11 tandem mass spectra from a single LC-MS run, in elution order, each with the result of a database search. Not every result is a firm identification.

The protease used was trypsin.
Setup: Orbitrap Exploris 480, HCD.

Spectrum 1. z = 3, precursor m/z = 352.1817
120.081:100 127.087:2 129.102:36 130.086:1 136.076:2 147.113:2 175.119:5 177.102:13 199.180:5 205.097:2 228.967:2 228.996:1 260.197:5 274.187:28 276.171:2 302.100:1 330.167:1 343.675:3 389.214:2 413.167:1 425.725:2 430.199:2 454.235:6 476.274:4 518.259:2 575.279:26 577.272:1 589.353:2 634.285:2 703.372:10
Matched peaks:
m/z 175.119: y1
m/z 274.187: y2
m/z 389.214: y3
m/z 518.259: y4
m/z 575.279: y5
m/z 703.372: y6
m/z 425.725: y7(2+)
m/z 454.235: y8(2+)
m/z 205.097: b2
m/z 343.675: y6-NH3(2+)
m/z 177.102: a2
m/z 276.171: int FK
m/z 302.100: int GED
m/z 120.081: F immonium
Peptide call: FGFKGEDVR (0.99)
Elemental formula: C48H71N13O14; Share of listed intensity explained: 74%; Bond coverage: 8 of 8; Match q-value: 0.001

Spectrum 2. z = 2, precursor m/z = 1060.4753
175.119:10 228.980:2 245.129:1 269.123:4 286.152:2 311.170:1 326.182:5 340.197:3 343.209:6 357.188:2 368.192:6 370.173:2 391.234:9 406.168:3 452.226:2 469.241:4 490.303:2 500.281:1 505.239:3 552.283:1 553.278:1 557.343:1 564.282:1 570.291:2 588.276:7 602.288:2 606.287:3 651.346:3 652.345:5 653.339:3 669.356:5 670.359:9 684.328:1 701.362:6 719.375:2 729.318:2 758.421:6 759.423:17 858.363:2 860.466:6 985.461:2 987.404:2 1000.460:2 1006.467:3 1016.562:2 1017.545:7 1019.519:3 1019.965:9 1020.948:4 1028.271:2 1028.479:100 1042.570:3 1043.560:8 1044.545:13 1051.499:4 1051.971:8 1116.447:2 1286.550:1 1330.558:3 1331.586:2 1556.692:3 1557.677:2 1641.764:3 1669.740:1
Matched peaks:
m/z 175.119: y1
m/z 564.282: y4
m/z 357.188: b3
m/z 729.318: b6
m/z 858.363: b7
m/z 987.404: b8
m/z 1116.447: b9
m/z 1330.558: b11
m/z 1556.692: b13
m/z 1669.740: b14
m/z 286.152: y2-H2O
m/z 500.281: y4-CH4SO
m/z 1641.764: a14
m/z 1028.479: precursor-CH4SO(2+)
m/z 1051.971: precursor-NH3(2+)
Peptide call: RAENEEEEELTPELM[Oxidation]ER (0.90)
Elemental formula: C85H138N24O37S; Share of listed intensity explained: 42%; Bond coverage: 9 of 16; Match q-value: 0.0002

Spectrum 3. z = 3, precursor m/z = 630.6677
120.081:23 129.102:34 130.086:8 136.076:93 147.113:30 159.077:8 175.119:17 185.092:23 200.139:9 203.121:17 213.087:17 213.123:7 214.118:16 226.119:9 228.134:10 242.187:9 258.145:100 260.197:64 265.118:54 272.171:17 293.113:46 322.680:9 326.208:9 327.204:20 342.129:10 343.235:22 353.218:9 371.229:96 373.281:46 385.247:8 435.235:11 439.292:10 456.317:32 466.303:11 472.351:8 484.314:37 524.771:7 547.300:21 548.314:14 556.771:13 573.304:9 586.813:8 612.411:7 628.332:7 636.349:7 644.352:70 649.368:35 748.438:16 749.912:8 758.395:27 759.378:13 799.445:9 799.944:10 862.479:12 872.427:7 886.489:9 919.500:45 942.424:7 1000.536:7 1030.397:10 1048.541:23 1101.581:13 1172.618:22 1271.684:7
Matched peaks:
m/z 175.119: y1
m/z 547.300: y5
m/z 644.352: y6
m/z 322.680: y6(2+)
m/z 758.395: y7
m/z 886.489: y8
m/z 1000.536: y9
m/z 1101.581: y10
m/z 1172.618: y11
m/z 586.813: y11(2+)
m/z 1271.684: y12
m/z 636.349: y12(2+)
m/z 749.912: y14(2+)
m/z 799.445: y15(2+)
m/z 293.113: b2
m/z 435.235: y8-NH3(2+)
m/z 265.118: a2
m/z 226.119: int PGA
m/z 327.204: int VNL
m/z 385.247: int LVAT
m/z 120.081: F immonium
m/z 136.076: Y immonium
m/z 799.944: y15(2+) isotope
Peptide call: YEVNLVATNKNPPGAFR (0.99)
Elemental formula: C85H132N24O25; Share of listed intensity explained: 37%; Bond coverage: 11 of 16; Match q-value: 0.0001

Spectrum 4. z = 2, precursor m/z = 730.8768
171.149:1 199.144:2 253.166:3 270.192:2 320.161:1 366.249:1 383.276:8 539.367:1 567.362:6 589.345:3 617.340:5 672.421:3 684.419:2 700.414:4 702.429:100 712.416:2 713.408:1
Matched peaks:
m/z 199.144: b2
m/z 171.149: a2
Peptide call: VVVFMENTEPAPK (0.60)

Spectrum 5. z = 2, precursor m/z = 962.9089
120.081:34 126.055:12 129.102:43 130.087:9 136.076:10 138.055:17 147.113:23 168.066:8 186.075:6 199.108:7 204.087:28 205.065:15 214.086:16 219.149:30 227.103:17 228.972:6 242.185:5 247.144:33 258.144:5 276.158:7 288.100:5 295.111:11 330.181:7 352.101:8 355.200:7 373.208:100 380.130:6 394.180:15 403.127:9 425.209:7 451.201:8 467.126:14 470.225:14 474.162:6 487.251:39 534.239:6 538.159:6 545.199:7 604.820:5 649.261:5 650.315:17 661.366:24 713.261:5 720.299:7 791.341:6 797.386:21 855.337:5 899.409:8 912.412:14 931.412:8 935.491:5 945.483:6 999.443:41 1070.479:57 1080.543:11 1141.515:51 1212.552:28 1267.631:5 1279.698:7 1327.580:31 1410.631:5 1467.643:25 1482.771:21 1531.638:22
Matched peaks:
m/z 147.113: y1
m/z 276.158: y2
m/z 373.208: y3
m/z 487.251: y4
m/z 650.315: y5
m/z 797.386: y6
m/z 912.412: y7
m/z 999.443: y8
m/z 1070.479: y9
m/z 1141.515: y10
m/z 1212.552: y11
m/z 1327.580: y12
m/z 1531.638: y14
m/z 247.144: b2
m/z 394.180: b3
m/z 451.201: b4
m/z 713.261: b6
m/z 855.337: b8
m/z 129.102: y1-H2O
m/z 130.087: y1-NH3
m/z 258.144: y2-H2O
m/z 355.200: y3-H2O
m/z 470.225: y4-NH3
m/z 1467.643: y14-CH4SO
m/z 330.181: b3-CH4SO
m/z 534.239: b5-CH4SO
m/z 649.261: b6-CH4SO
m/z 720.299: b7-CH4SO
m/z 791.341: b8-CH4SO
m/z 219.149: a2
m/z 199.108: int PE-CO
m/z 205.065: int M[Oxidation]G
m/z 227.103: int PE
m/z 295.111: int FM[Oxidation]
m/z 352.101: int M[Oxidation]GM[Oxidation]
m/z 467.126: int M[Oxidation]GM[Oxidation]D
m/z 120.081: F immonium
m/z 136.076: Y immonium
Peptide call: VFM[Oxidation]GM[Oxidation]DAAASDFYNPEK (0.99)
Elemental formula: C84H121N19O29S2; Share of listed intensity explained: 76%; Bond coverage: 15 of 16; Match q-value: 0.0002

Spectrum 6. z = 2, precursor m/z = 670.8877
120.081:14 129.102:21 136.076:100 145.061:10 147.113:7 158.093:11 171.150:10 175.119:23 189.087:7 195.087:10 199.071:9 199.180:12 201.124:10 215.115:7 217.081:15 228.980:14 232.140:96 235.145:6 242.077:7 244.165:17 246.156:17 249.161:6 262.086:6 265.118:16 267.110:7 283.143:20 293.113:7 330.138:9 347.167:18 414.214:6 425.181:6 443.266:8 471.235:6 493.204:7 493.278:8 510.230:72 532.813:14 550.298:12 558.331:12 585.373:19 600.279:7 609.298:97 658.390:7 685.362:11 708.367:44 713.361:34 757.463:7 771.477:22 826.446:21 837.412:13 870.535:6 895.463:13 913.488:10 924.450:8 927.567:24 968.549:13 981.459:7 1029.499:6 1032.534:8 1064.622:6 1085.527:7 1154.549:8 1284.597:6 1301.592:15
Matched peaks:
m/z 175.119: y1
m/z 246.156: y2
m/z 658.390: y6
m/z 757.463: y7
m/z 870.535: y8
m/z 927.567: y9
m/z 1064.622: y10
m/z 532.813: y10(2+)
m/z 414.214: b3
m/z 471.235: b4
m/z 158.093: y1-NH3
m/z 249.161: a2
m/z 136.076: Y immonium
Peptide call: LYHGLVLALDAR (0.99)
Elemental formula: C62H101N17O16; Share of listed intensity explained: 22%; Bond coverage: 7 of 11; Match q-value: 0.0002

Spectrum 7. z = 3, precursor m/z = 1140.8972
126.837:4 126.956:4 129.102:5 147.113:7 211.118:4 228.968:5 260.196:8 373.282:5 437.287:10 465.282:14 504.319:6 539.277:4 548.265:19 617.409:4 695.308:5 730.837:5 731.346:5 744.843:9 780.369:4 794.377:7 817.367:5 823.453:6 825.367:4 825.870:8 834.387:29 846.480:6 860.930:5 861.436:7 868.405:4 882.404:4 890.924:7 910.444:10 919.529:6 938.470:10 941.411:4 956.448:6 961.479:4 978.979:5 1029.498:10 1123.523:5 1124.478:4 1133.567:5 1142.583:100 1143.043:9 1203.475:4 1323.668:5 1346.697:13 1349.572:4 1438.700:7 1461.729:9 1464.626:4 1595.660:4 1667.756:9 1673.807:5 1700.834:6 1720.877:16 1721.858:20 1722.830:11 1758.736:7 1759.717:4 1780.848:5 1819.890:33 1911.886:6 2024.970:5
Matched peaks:
m/z 147.113: y1
m/z 539.277: y5
m/z 919.529: y9
m/z 860.930: y18(2+)
m/z 548.265: b4
m/z 817.367: b7
m/z 695.308: b12(2+)
m/z 744.843: b13(2+)
m/z 794.377: b14(2+)
m/z 1700.834: b15
m/z 129.102: y1-H2O
m/z 1780.848: b16-NH3
m/z 890.924: b16-NH3(2+)
m/z 861.436: y18(2+) isotope
Peptide call: RYPMPGDKADEEVVIPAGDTGMTAGPILSTFGK (0.90)
Elemental formula: C150H238N38O49S2; Share of listed intensity explained: 17%; Bond coverage: 9 of 32; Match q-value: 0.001

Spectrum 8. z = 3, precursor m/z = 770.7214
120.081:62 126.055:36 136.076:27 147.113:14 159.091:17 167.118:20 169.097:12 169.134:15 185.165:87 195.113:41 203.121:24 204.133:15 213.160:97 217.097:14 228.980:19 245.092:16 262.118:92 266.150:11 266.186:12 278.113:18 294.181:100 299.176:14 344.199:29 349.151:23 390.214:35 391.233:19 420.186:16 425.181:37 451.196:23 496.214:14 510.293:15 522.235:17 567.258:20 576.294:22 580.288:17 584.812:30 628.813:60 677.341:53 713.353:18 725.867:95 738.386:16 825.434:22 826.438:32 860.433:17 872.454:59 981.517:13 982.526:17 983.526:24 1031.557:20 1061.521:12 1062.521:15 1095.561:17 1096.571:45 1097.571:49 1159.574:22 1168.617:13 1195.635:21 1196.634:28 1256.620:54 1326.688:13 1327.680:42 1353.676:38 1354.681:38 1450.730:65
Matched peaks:
m/z 147.113: y1
m/z 204.133: y2
m/z 390.214: y3
m/z 576.294: y4
m/z 713.353: y5
m/z 1062.521: y8
m/z 1159.574: y9
m/z 580.288: y9(2+)
m/z 1256.620: y10
m/z 628.813: y10(2+)
m/z 1353.676: y11
m/z 677.341: y11(2+)
m/z 1450.730: y12
m/z 725.867: y12(2+)
m/z 872.454: y15(2+)
m/z 262.118: b2
m/z 425.181: b3
m/z 496.214: b4
m/z 567.258: b5
m/z 860.433: b8
m/z 245.092: b2-NH3
m/z 167.118: int PP-CO
m/z 169.097: int AP
m/z 195.113: int PP
m/z 266.150: int APP
m/z 278.113: int NY
m/z 294.181: int PPV
m/z 349.151: int NYA
m/z 391.233: int PPVP
m/z 420.186: int NYAA
m/z 120.081: F immonium
m/z 136.076: Y immonium
m/z 159.091: W immonium
m/z 1354.681: y11 isotope
Peptide call: FNYAAPPVPPPPSYVHWWGK (0.99)
Elemental formula: C116H152N26O25; Share of listed intensity explained: 59%; Bond coverage: 14 of 19; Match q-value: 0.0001
Probably mixed in: VIMVNGVSLDSLYK/2 at m/z 769.42, with b2 213.160, b3 344.199, y4 510.293, y7 825.434, y10 1095.561

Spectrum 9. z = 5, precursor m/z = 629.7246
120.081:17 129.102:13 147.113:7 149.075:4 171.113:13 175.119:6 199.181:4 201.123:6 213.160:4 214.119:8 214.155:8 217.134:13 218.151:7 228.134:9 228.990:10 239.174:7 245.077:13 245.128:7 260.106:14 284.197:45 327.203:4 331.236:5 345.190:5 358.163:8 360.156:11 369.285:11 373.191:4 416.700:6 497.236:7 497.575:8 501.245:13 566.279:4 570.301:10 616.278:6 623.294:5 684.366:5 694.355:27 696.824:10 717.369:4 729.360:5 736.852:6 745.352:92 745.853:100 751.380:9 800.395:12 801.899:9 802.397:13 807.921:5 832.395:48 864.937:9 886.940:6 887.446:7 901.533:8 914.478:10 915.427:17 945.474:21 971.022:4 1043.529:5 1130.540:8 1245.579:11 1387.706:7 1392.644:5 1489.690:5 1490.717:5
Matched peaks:
m/z 147.113: y1
m/z 218.151: y2
m/z 331.236: y3
m/z 1387.706: y12
m/z 694.355: y12(2+)
m/z 751.380: y13(2+)
m/z 807.921: y14(2+)
m/z 864.937: y15(2+)
m/z 570.301: b5
m/z 717.369: b6
m/z 832.395: b7
m/z 416.700: b7(2+)
m/z 129.102: y1-H2O
m/z 201.123: y2-NH3
m/z 373.191: int MQI
m/z 120.081: F immonium
Peptide call: LRNEGFDVMQIINLNPYDKDHAMVLAK (0.90)
Elemental formula: C139H222N38O41S2; Share of listed intensity explained: 23%; Bond coverage: 10 of 26; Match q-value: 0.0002
Probably mixed in: LGLIPFDSKDALDYYR/3 at m/z 629.33, with b2 171.113, y1 175.119, b3 284.197, y3 501.245, y5 729.360, y6 800.395, y7 915.427, y10 1245.579, y11 1392.644, y12 1489.690

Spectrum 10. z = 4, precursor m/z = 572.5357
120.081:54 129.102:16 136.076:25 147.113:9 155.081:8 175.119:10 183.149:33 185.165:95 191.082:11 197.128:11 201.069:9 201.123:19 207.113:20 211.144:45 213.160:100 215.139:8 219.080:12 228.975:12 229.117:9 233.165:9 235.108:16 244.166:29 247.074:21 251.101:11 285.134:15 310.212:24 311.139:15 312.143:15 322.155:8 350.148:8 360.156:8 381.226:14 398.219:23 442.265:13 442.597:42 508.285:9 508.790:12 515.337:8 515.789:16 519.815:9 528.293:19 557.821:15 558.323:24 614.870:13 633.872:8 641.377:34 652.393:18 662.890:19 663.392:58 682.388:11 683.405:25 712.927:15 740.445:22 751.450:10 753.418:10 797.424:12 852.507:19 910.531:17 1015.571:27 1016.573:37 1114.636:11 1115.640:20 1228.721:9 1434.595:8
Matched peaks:
m/z 147.113: y1
m/z 244.166: y2
m/z 381.226: y3
m/z 528.293: y4
m/z 641.377: y5
m/z 740.445: y6
m/z 247.074: b2
m/z 360.156: b3
m/z 1434.595: b13
m/z 129.102: y1-H2O
m/z 219.080: a2
m/z 120.081: F immonium
Peptide call: MDLFSFHEESGPGLVLFHPK (0.90)
Elemental formula: C107H155N25O29S; Share of listed intensity explained: 19%; Bond coverage: 9 of 19; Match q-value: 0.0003

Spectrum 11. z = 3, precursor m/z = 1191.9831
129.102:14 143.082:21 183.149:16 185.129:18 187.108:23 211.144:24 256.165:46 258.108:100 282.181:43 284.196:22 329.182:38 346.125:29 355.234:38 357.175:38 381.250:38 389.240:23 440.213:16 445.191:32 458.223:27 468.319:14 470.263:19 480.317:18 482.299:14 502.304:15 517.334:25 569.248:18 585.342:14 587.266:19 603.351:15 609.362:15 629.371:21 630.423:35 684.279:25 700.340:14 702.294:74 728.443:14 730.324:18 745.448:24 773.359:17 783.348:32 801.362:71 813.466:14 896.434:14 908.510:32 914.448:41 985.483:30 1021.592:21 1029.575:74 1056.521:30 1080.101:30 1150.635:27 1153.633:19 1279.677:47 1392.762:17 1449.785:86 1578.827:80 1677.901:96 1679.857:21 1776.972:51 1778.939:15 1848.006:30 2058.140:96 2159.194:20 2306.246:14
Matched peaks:
m/z 389.240: y3
m/z 517.334: y4
m/z 630.423: y5
m/z 745.448: y6
m/z 908.510: y7
m/z 1021.592: y8
m/z 1150.635: y9
m/z 1279.677: y10
m/z 1392.762: y11
m/z 1449.785: y12
m/z 1578.827: y13
m/z 1677.901: y14
m/z 1776.972: y15
m/z 1848.006: y16
m/z 2058.140: y18
m/z 1029.575: y18(2+)
m/z 2159.194: y19
m/z 1080.101: y19(2+)
m/z 2306.246: y20
m/z 1153.633: y20(2+)
m/z 143.082: b2
m/z 258.108: b3
m/z 357.175: b4
m/z 458.223: b5
m/z 587.266: b6
m/z 702.294: b7
m/z 801.362: b8
m/z 914.448: b9
m/z 985.483: b10
m/z 1056.521: b11
m/z 129.102: y1-H2O
m/z 440.213: b5-H2O
m/z 684.279: b7-H2O
m/z 783.348: b8-H2O
m/z 896.434: b9-H2O
m/z 329.182: a4
m/z 183.149: int PL-CO
m/z 185.129: int IA
m/z 211.144: int PL
m/z 256.165: int IAA
m/z 282.181: int PLA
m/z 284.196: int VIA
m/z 346.125: int TED
m/z 355.234: int VIAA
m/z 381.250: int PLAV
m/z 445.191: int DVTE
m/z 480.317: int PLAVV
m/z 609.362: int PLAVVE
Peptide call: AADVTEDVIAALVFTPLAVVEGIEELYDLKLEK (0.99)
Elemental formula: C164H265N35O53; Share of listed intensity explained: 87%; Bond coverage: 27 of 32; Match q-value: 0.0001